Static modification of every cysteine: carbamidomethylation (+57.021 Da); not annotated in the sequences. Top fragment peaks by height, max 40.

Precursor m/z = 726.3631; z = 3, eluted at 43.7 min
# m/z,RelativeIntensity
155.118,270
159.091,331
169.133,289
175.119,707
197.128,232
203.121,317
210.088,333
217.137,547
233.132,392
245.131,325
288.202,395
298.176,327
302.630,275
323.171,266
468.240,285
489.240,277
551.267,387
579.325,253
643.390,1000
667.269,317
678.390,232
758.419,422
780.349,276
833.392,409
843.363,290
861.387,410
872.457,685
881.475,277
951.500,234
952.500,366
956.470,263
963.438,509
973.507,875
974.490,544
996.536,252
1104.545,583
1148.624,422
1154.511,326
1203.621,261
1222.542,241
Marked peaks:
mz,ion
175.119,y1
197.128,b2-CH4SO
233.132,a2
288.202,y2
489.240,b4
643.390,y6
758.419,y7
833.392,a8
843.363,b8-H2O
861.387,b8
872.457,y8
956.470,b9-H2O
973.507,y9
1104.545,y10
1203.621,y11
Ranking:
1) M[+15.9949]LLDPMGSIVMTNDGNAILR | tentative, 60%
2) MLLDPM[+15.9949]GSIVMTNDGNAILR | tentative, 40%
Positional isomers that this scan does not fully resolve.
Source protein: T-complex protein 1 subunit gamma (EmuJ_000872100, A0A068YCU0) | Protein positions: 48-67

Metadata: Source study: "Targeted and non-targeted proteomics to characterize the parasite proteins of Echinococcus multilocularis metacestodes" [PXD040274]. Sampled organism(s): Echinococcus multilocularis. The study characterises the proteome of in vitro grown Echinococcus multilocularis metacestodes, comparing vesicle tissue, vesicle fluid and conditioned culture medium, plus vesicle fluid from infected mice, and uses targeted proteomics to follow uptake of HA-tagged antigen B subunits. Conditions of this sample: material: metacestode vesicle tissue; method: nanoLC C18, Q Exactive, data-dependent label-free. Protease: trypsin. The fragments were produced by HCD.